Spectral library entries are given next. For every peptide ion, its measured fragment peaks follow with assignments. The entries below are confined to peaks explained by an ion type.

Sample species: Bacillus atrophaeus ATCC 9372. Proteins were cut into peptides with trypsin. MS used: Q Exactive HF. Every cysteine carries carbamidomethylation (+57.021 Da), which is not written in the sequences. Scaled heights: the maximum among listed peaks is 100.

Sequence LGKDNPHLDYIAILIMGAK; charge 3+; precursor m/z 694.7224
pk 143.118 14.8 (a_2)
pk 147.112 27.6 (y_1)
pk 171.112 17.3 (b_2)
pk 185.128 13.7 (internal IA)
pk 186.123 27.6 (internal GK)
pk 200.139 15.7 (y_2-H2O)
pk 201.123 15.2 (y_2-NH3)
pk 235.117 12.8 (internal PH)
pk 275.170 29.5 (y_3)
pk 381.696 23.4 (b_7++)
pk 406.210 46.4 (y_4)
pk 495.752 54.1 (b_9++)
pk 519.298 43.3 (y_5)
pk 577.282 41.9 (b_10++)
pk 632.381 52.3 (y_6)
pk 633.825 17.7 (b_11++)
pk 669.344 39.8 (b_12++)
pk 725.884 30.1 (b_13++)
pk 729.403 16.2 (y_13++)
pk 745.471 43.9 (y_7)
pk 762.388 24.5 (b_7)
pk 777.934 14.6 (y_14++)
pk 782.423 16.2 (b_14++)
pk 782.929 19.5 (b_14++ isotope)
pk 816.501 100.0 (y_8)
pk 892.475 19.8 (y_16++)
pk 929.583 25.5 (y_9)
pk 985.026 33.0 (y_18++)
pk 990.499 14.7 (b_9)
pk 1092.656 24.0 (y_10)
pk 1153.566 22.4 (b_10)
pk 1207.676 42.9 (y_11)
pk 1320.759 20.3 (y_12)
pk 1337.662 13.3 (b_12)
Assignment confidence: firm, 99%

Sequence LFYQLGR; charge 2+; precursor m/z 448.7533
pk 84.045 5.8 (imm(Q-NH3))
pk 86.097 100.0 (imm(L/I))
pk 120.081 49.1 (imm(F))
pk 136.076 34.8 (imm(Y))
pk 175.118 9.5 (y_1)
pk 232.139 3.7 (y_2)
pk 233.165 38.5 (a_2)
pk 261.159 11.1 (b_2)
pk 292.128 6.8 (internal YQ)
pk 345.225 10.9 (y_3)
pk 473.283 12.7 (y_4)
pk 636.346 49.1 (y_5)
pk 783.411 6.7 (y_6)
Assignment confidence: firm, 99%

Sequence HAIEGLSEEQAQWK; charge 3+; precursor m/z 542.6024
pk 129.102 100.0 (y_1-H2O)
pk 130.087 21.1 (y_1-NH3)
pk 147.112 47.9 (y_1)
pk 209.102 50.7 (b_2)
pk 322.184 24.5 (b_3)
pk 333.192 82.8 (y_2)
pk 444.225 38.0 (y_3-NH3)
pk 451.230 17.4 (b_4)
pk 490.236 18.4 (b_5-H2O)
pk 508.249 98.8 (b_5)
pk 532.289 74.0 (y_4)
pk 621.336 81.9 (b_6)
pk 643.321 23.8 (y_5-NH3)
pk 660.339 33.4 (y_5)
pk 690.355 30.4 (b_7-H2O)
pk 708.362 22.3 (b_7)
pk 771.380 21.7 (y_6-H2O)
pk 789.389 47.9 (y_6)
pk 819.396 24.0 (b_8-H2O)
pk 837.406 29.3 (b_8)
Assignment confidence: firm, 99%

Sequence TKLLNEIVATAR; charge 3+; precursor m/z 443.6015
pk 102.055 8.9 (imm(E))
pk 143.118 8.1 (internal VA-CO)
pk 158.091 3.9 (y_1-NH3)
pk 171.112 5.7 (internal VA)
pk 173.091 3.7 (internal AT)
pk 175.118 18.5 (y_1)
pk 229.129 6.9 (y_2-NH3)
pk 230.149 5.8 (b_2)
pk 244.091 5.6 (internal NE)
pk 246.154 5.2 (y_2)
pk 330.176 5.8 (y_3-NH3)
pk 343.232 3.4 (b_3)
pk 347.203 21.6 (y_3)
pk 350.203 4.5 (b_6++)
pk 357.178 6.0 (internal LNE)
pk 400.227 5.0 (y_4-H2O)
pk 418.240 72.8 (y_4)
pk 456.314 3.9 (b_4)
pk 517.308 100.0 (y_5)
pk 553.331 3.1 (b_5-NH3)
pk 630.394 7.8 (y_6)
pk 681.388 4.6 (b_6-H2O)
pk 682.378 11.6 (b_6-NH3)
pk 699.402 32.4 (b_6)
pk 812.483 9.7 (b_7)
Assignment confidence: firm, 99%

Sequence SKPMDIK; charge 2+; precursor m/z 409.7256
pk 70.066 4.2 (imm(P))
pk 84.081 11.3 (imm(K-NH3))
pk 86.097 2.8 (imm(L/I))
pk 129.102 100.0 (y_1-H2O)
pk 130.087 3.9 (y_1-NH3)
pk 147.113 11.8 (y_1)
pk 198.123 3.8 (b_2-H2O)
pk 216.134 8.8 (b_2)
pk 260.198 15.5 (y_2)
pk 302.162 7.1 (y_5++)
pk 344.127 25.1 (internal PMD)
pk 375.225 4.8 (y_3)
pk 457.211 6.4 (internal PMDI)
pk 603.317 26.7 (y_5)
Assignment confidence: firm, 98%